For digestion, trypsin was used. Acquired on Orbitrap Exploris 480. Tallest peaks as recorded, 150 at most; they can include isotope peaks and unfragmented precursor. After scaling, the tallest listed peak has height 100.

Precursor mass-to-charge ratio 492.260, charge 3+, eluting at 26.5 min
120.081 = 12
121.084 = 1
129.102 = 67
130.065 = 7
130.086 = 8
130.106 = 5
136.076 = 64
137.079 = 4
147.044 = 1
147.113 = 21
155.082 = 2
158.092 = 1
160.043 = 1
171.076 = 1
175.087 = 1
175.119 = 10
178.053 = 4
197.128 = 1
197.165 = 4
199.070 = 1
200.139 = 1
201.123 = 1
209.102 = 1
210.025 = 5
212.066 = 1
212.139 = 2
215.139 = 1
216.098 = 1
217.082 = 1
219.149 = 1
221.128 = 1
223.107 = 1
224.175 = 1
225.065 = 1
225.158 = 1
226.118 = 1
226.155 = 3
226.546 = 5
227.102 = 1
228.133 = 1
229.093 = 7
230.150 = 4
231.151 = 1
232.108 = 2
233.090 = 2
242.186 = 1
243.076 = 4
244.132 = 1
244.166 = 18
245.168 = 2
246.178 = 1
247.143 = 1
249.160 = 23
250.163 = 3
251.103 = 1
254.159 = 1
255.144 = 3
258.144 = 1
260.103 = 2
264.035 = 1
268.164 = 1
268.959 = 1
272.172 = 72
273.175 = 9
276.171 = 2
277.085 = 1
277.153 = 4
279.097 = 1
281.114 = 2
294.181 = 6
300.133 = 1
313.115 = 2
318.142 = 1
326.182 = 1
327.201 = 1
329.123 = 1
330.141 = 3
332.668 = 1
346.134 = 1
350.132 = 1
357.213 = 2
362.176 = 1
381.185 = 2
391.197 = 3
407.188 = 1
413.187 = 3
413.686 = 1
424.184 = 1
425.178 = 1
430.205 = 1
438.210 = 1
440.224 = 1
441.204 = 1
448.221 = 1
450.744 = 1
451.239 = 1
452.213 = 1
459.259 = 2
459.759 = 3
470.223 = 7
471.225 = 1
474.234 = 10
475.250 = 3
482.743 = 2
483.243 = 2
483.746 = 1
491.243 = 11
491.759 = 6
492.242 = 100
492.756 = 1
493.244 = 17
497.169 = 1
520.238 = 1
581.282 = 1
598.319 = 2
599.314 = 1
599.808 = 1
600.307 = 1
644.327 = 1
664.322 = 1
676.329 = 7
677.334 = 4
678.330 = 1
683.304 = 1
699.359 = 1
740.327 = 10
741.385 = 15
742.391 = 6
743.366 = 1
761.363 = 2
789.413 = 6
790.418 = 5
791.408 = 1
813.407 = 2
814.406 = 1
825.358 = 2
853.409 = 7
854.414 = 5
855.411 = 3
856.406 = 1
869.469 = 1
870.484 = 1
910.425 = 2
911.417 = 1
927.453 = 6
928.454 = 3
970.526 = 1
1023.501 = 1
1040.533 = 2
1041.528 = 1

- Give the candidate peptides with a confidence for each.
  YLNNTKPGLSDPR (confidence 0.99)

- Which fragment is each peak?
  {"136.076": "Y immonium", "137.079": "Y immonium 13C", "158.092": "y1-NH3", "175.119": "y1", "249.160": "a2", "250.163": "a2 13C", "254.159": "y2-H2O", "255.144": "y2-NH3", "258.144": "int(GLS)", "268.164": "int(PGL)", "272.172": "y2", "273.175": "y2 13C", "277.153": "b2", "327.201": "int(TKP)", "330.141": "int(NNT)", "391.197": "b3", "470.223": "int(PGLSD)", "471.225": "int(PGLSD) 13C", "474.234": "y4", "599.808": "y11²⁺", "600.307": "y11²⁺ 13C", "644.327": "y6", "741.385": "y7", "742.391": "y7 13C", "813.407": "b7-H2O", "814.406": "b7-H2O 13C", "869.469": "y8", "970.526": "y9"}

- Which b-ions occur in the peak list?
  b2 and b3.

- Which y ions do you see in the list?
  y1, y2, y4, y6, y7, y8, y9 and y11.